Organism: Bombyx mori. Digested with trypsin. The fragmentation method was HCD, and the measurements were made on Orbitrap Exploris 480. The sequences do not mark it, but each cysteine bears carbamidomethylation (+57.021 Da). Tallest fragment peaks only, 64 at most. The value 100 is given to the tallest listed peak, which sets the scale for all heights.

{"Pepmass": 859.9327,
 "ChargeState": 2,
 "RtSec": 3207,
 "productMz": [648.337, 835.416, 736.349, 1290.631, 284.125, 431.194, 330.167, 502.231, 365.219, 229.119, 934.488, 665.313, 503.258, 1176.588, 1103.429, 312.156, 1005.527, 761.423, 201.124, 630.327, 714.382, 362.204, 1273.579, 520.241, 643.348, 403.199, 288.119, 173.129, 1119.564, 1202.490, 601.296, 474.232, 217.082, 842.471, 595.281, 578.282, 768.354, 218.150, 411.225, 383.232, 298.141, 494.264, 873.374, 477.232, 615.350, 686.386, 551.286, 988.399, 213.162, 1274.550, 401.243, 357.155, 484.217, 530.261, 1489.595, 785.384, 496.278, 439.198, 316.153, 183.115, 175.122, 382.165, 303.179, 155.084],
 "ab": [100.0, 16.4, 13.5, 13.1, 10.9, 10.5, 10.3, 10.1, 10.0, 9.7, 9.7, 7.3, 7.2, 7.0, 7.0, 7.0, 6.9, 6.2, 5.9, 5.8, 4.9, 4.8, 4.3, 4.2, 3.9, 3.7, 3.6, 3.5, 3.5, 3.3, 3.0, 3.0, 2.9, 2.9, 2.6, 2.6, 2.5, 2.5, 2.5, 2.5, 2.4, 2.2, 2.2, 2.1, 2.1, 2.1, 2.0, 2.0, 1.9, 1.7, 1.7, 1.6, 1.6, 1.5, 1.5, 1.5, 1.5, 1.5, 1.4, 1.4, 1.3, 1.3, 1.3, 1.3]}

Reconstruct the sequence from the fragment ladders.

The precursor's neutral mass is 1717.851 Da, given m/z 859.9327 and charge 2+.

Beginning at water plus a proton (19.018), read the y ions from the C-terminus:
y2 218.150: +199.132 = a gap that may be A + K (this step gives no order)
y4 362.204: +144.054 = a gap that may be G + S (this step gives no order)
y5 477.232: +115.028 = D
y6 578.282: +101.050 = T
y7 665.313: +87.031 = S
y8 736.349: +71.036 = A
y9 835.416: +99.067 = V
y10 934.488: +99.072 = V
y11 1005.527: +71.039 = A
y12 1119.564: +114.037 = N
y13 1176.588: +57.024 = G
y14 1290.631: +114.043 = N
What is left from the last y ion to MH+: 428.23 = a gap of unknown composition

For the b series, read from the N-terminus and start from a proton (1.007):
b2 229.119: +228.112 = a gap that may be D + L/I, or E + V, or M + P (this step gives no order)
b3 330.167: +101.048 = T
b? 785.384: +455.217 = a gap of unknown composition

The complement of y 1290.631 lies 99.07 from b 330.167: V

That gives (228.112 Da)TVNGNAVVASTD(144.054 Da)(199.132 Da); these steps do not settle the rest.

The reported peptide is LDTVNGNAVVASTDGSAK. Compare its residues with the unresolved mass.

228.112 Da is LD, whose residues add up to 228.111.
144.054 Da is GS, whose residues add up to 144.053.
199.132 Da is AK, whose residues add up to 199.132.
The peptide's calculated mass is 1717.848 Da.

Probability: 0.99
Assignments:
ion	m/z
a2	201.124
y2	218.150
b2	229.119
int(DTV-H2O)	298.141
b3-H2O	312.156
int(DTV)	316.153
b3	330.167
int(NGNA)	357.155
y4	362.204
b4-H2O	411.225
y5	477.232
y11-H2O^2+	494.264
y12-H2O^2+	551.286
y6	578.282
y7	665.313
y8	736.349
b8-NH3	768.354
b8	785.384
y9	835.416
y10	934.488
y11	1005.527
y12	1119.564
y13	1176.588
y14	1290.631